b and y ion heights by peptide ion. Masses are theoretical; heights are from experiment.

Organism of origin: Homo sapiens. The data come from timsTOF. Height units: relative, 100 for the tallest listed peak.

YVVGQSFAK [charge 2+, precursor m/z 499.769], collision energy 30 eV
218.150|12 y2
263.139|12 b2
365.218|12 y3
452.250|12 y4
547.287|14 b5
580.309|11 y5
637.330|45 y6
736.399|100 y7
835.467|36 y8

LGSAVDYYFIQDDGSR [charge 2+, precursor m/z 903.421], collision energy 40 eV
258.145|54 b3
319.172|100 y3
329.182|21 b4
428.250|43 b5
434.199|52 y4
543.277|63 b6
549.226|24 y5
677.285|50 y6
706.341|58 b7
790.369|38 y7
869.404|49 b8
937.437|45 y8
1016.472|19 b9
1100.501|22 y9
1129.556|40 b10
1263.564|32 y10
1372.642|27 b12
1378.591|25 y11
1477.659|19 y12
1548.697|30 y13

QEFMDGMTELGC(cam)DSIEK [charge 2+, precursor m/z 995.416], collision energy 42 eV
258.108|46 b2
276.155|55 y2
389.239|100 y3
405.177|62 b3
476.271|52 y4
591.298|58 y5
651.244|48 b5
708.266|56 b6
751.329|65 y6
808.351|93 y7
839.306|65 b7
921.435|68 y8
940.354|70 b8
1050.477|71 y9
1069.396|51 b9
1151.525|51 y10
1182.481|24 b10
1282.565|31 y11
1339.587|40 y12
1399.533|40 b12
1454.614|27 y13